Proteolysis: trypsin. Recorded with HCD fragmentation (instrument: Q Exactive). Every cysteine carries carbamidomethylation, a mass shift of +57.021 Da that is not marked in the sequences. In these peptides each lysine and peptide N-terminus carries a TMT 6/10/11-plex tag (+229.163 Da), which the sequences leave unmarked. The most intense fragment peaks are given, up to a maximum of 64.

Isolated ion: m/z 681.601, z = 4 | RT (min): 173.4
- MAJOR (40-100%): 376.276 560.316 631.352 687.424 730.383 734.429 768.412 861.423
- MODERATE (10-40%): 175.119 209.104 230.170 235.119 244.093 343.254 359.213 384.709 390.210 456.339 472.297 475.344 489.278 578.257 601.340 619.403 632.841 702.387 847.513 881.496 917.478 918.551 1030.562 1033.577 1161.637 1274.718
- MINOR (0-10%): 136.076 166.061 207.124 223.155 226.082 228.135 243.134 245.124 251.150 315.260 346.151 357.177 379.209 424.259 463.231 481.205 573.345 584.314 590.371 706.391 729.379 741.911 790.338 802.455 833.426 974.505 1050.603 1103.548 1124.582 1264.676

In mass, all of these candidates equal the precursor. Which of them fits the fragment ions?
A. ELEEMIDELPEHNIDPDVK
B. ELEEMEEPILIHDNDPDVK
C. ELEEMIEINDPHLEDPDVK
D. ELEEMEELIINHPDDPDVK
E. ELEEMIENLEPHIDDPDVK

Option E.

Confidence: very strong
Fragment annotation:
whole tag	230.17
IEN internal	357.18
b1	359.21
y1	376.28
PHID internal	463.23
b2	472.30
y2	475.34
HIDD internal	481.21
a3	573.35
PHIDD internal	578.26
y8 2+	584.31
y3	590.37
b3	601.34
y9 2+	632.84
y4	687.42
a4	702.39
b4	730.38
y5	802.46
a5	833.43
b5	861.42
y6	917.48
b6	974.51
y7	1030.56
b7	1103.55
y9	1264.68
Apparently also in the isolation window: LLYDLADQLHAAVGASR (3+), giving y1 175.12, y4 390.21, b2 456.34, y5 489.28, y6 560.32, b3 619.40, y7 631.35, b4 734.43, y8 768.41, b5 847.51, y9 881.50, b6 918.55, b7 1033.58, y11 1124.58, b8 1161.64, b9 1274.72